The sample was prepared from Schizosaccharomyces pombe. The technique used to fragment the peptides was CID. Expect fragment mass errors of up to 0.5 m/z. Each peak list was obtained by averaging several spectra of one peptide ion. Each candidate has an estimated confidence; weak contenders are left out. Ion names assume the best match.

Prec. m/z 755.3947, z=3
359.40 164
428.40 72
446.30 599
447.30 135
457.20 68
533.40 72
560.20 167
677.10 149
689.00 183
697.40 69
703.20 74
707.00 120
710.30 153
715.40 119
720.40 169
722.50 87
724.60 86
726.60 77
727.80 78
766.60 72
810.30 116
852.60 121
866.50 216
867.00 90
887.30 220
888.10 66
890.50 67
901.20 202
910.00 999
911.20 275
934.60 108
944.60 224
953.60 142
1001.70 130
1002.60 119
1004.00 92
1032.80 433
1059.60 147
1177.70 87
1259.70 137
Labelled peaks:
mz,ion
359.40,y3
428.40,y4-H2O
446.30,y4
447.30,y4 iso1
533.40,y5
560.20,b5
810.30,b14++
866.50,b15++
887.30,y8
901.20,b16-H2O++
910.00,b16++
934.60,y16++
944.60,b17-H2O++
953.60,b17++
1032.80,y18++
1059.60,b19++
1177.70,b10
Proposed peptide: LSPVYPYDLESIIQLSSPDK - 90%
Elemental formula: C104H162N22O34; Theoretical neutral mass: 2263.1624 Da; From protein: Translation initiation factor eIF2B subunit beta (tif222, Q9UT76)